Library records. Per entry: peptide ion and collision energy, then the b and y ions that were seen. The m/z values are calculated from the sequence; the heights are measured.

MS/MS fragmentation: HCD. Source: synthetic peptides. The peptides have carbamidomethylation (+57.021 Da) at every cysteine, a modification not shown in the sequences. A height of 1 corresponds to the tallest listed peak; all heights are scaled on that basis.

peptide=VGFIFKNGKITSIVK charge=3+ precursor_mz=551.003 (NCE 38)
mass:147.113 | y:1.00 | id:y1
mass:157.097 | y:0.53 | id:b2
mass:246.181 | y:0.55 | id:y2
mass:304.166 | y:0.36 | id:b3
mass:359.265 | y:0.07 | id:y3
mass:394.766 | y:0.01 | id:y7(2+)
mass:417.250 | y:0.03 | id:b4
mass:446.297 | y:0.15 | id:y4
mass:480.298 | y:0.08 | id:y9(2+)
mass:496.290 | y:0.03 | id:b9(2+)
mass:544.345 | y:0.25 | id:y10(2+)
mass:547.345 | y:0.29 | id:y5
mass:564.318 | y:0.01 | id:b5
mass:603.356 | y:0.01 | id:b11(2+)
mass:617.880 | y:0.43 | id:y11(2+)
mass:660.429 | y:0.21 | id:y6
mass:674.422 | y:0.18 | id:y12(2+)
mass:703.414 | y:0.04 | id:b13(2+)
mass:747.956 | y:0.05 | id:y13(2+)
mass:776.466 | y:0.19 | id:y14(2+)
mass:788.524 | y:0.03 | id:y7
mass:845.545 | y:0.13 | id:y8
mass:959.588 | y:0.28 | id:y9
mass:991.572 | y:0.02 | id:b9
mass:1087.683 | y:0.13 | id:y10
mass:1104.656 | y:0.01 | id:b10
mass:1234.752 | y:0.09 | id:y11

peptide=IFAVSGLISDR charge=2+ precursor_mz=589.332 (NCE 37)
mass:175.119 | y:0.40 | id:y1
mass:261.160 | y:0.87 | id:b2
mass:290.146 | y:0.03 | id:y2
mass:332.197 | y:0.41 | id:b3
mass:377.178 | y:0.11 | id:y3
mass:490.262 | y:0.12 | id:y4
mass:575.319 | y:0.01 | id:b6
mass:603.346 | y:0.06 | id:y5
mass:660.367 | y:0.33 | id:y6
mass:747.400 | y:1.00 | id:y7
mass:846.468 | y:0.45 | id:y8
mass:917.505 | y:0.97 | id:y9
mass:1064.573 | y:0.19 | id:y10

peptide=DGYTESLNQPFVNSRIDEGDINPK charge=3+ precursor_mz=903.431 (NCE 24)
mass:147.113 | y:0.01 | id:y1
mass:173.056 | y:0.01 | id:b2
mass:244.166 | y:0.14 | id:y2
mass:336.119 | y:0.16 | id:b3
mass:358.208 | y:0.05 | id:y3
mass:437.167 | y:0.15 | id:b4
mass:471.293 | y:0.13 | id:y4
mass:566.209 | y:0.07 | id:b5
mass:578.801 | y:0.01 | id:y10(2+)
mass:622.318 | y:0.05 | id:y11(2+)
mass:643.341 | y:0.02 | id:y6
mass:653.241 | y:0.06 | id:b6
mass:679.339 | y:0.19 | id:y12(2+)
mass:728.873 | y:0.07 | id:y13(2+)
mass:766.325 | y:0.04 | id:b7
mass:772.384 | y:0.05 | id:y7
mass:802.407 | y:0.04 | id:y14(2+)
mass:850.934 | y:1.00 | id:y15(2+)
mass:880.368 | y:0.04 | id:b8
mass:887.411 | y:0.03 | id:y8
mass:914.963 | y:0.26 | id:y16(2+)
mass:971.984 | y:0.65 | id:y17(2+)
mass:1000.495 | y:0.01 | id:y9
mass:1008.427 | y:0.09 | id:b9
mass:1028.526 | y:0.27 | id:y18(2+)
mass:1072.043 | y:0.53 | id:y19(2+)
mass:1136.564 | y:0.28 | id:y20(2+)
mass:1187.088 | y:0.25 | id:y21(2+)
mass:1700.860 | y:0.02 | id:y15

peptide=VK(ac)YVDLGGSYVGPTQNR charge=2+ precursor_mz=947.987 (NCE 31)
mass:175.119 | y:0.04 | id:y1
mass:270.181 | y:0.94 | id:b2
mass:289.162 | y:0.05 | id:y2
mass:417.220 | y:0.03 | id:y3
mass:433.245 | y:0.49 | id:b3
mass:518.268 | y:0.02 | id:y4
mass:532.313 | y:0.07 | id:b4
mass:615.321 | y:0.17 | id:y5
mass:647.340 | y:0.09 | id:b5
mass:672.342 | y:0.69 | id:y6
mass:760.424 | y:0.05 | id:b6
mass:771.411 | y:0.22 | id:y7
mass:817.445 | y:0.02 | id:b7
mass:934.474 | y:0.17 | id:y8
mass:1021.506 | y:0.13 | id:y9
mass:1078.528 | y:0.30 | id:y10
mass:1135.549 | y:1.00 | id:y11
mass:1248.633 | y:0.40 | id:y12
mass:1363.660 | y:0.58 | id:y13
mass:1462.729 | y:0.28 | id:y14
mass:1625.792 | y:0.39 | id:y15

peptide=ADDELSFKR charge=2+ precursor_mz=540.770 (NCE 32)
mass:175.119 | y:0.26 | id:y1
mass:187.071 | y:0.27 | id:b2
mass:269.161 | y:0.02 | id:y4(2+)
mass:302.098 | y:0.34 | id:b3
mass:303.214 | y:0.08 | id:y2
mass:325.703 | y:0.07 | id:y5(2+)
mass:390.224 | y:0.09 | id:y6(2+)
mass:431.141 | y:0.18 | id:b4
mass:447.738 | y:0.26 | id:y7(2+)
mass:450.282 | y:0.19 | id:y3
mass:505.251 | y:0.27 | id:y8(2+)
mass:537.314 | y:1.00 | id:y4
mass:544.225 | y:0.03 | id:b5
mass:631.257 | y:0.02 | id:b6
mass:650.398 | y:0.73 | id:y5
mass:779.441 | y:0.28 | id:y6
mass:894.468 | y:0.46 | id:y7
mass:1009.495 | y:0.13 | id:y8

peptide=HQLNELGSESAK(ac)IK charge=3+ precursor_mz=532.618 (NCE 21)
mass:147.113 | y:0.05 | id:y1
mass:260.197 | y:0.04 | id:y2
mass:311.651 | y:0.24 | id:b5(2+)
mass:368.193 | y:0.23 | id:b6(2+)
mass:396.704 | y:0.16 | id:b7(2+)
mass:402.727 | y:0.14 | id:y7(2+)
mass:430.302 | y:0.05 | id:y3
mass:431.237 | y:0.13 | id:y8(2+)
mass:440.220 | y:0.12 | id:b8(2+)
mass:487.779 | y:0.03 | id:y9(2+)
mass:493.252 | y:0.04 | id:b4
mass:501.340 | y:0.14 | id:y4
mass:588.372 | y:0.51 | id:y5
mass:622.294 | y:1.00 | id:b5
mass:668.828 | y:0.12 | id:b12(2+)
mass:717.414 | y:0.29 | id:y6
mass:735.378 | y:0.28 | id:b6
mass:792.400 | y:0.24 | id:b7
mass:804.446 | y:0.19 | id:y7
mass:861.468 | y:0.91 | id:y8
mass:879.432 | y:0.05 | id:b8

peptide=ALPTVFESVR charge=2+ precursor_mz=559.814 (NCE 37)
mass:175.119 | y:0.19 | id:y1
mass:185.128 | y:0.11 | id:b2
mass:274.187 | y:0.03 | id:y2
mass:319.169 | y:0.01 | id:y5(2+)
mass:361.219 | y:0.25 | id:y3
mass:467.753 | y:0.19 | id:y8(2+)
mass:490.262 | y:0.24 | id:y4
mass:637.330 | y:1.00 | id:y5
mass:736.399 | y:0.93 | id:y6
mass:837.446 | y:0.92 | id:y7
mass:934.499 | y:0.58 | id:y8